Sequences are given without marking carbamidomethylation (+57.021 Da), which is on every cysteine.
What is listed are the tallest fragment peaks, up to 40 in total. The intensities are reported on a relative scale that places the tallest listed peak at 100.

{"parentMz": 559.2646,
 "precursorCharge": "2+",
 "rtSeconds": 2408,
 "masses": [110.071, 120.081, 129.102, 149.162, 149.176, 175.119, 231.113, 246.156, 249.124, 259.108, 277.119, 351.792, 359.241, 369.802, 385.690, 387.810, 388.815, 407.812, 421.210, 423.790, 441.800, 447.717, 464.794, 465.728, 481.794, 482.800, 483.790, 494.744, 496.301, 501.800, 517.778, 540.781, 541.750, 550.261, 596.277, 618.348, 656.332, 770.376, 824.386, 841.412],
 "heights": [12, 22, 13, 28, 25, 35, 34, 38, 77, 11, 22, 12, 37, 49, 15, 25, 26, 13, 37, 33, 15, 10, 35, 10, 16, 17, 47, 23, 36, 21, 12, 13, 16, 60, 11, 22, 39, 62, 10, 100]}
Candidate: EFANCHLAR
Assignment confidence: high, 99%
Modified residues: only the fixed ones; Chemical formula: C47H72N16O14S; Monoisotopic mass: 1116.5135 Da; Mass error: +1.1 ppm; Cleavages seen: 8 of 8; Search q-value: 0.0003; Measured neutral mass: 1116.515 Da; Termini: one end was not made by the enzyme
Explained peaks: y7 (841.41), a2 (249.12), y6 (770.38), p-H2O²⁺ (550.26), y5 (656.33), y2 (246.16), y7²⁺ (421.21), y3 (359.24), y4 (496.30), y1 (175.12), y8²⁺ (494.74), F immonium (120.08), b2 (277.12), y6²⁺ (385.69), H immonium (110.07), b2-H2O (259.11), y7-NH3 (824.39)

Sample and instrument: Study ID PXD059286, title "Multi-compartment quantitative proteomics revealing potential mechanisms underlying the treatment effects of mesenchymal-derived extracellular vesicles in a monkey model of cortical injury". The sample derives from Macaca mulatta. Sample conditions: material: depleted plasma; health: cortical injury of primary motor cortex; time: 14 days after injury (before second infusion). Proteolysis: trypsin. Instrument = Orbitrap Fusion Lumos; fragmentation = HCD.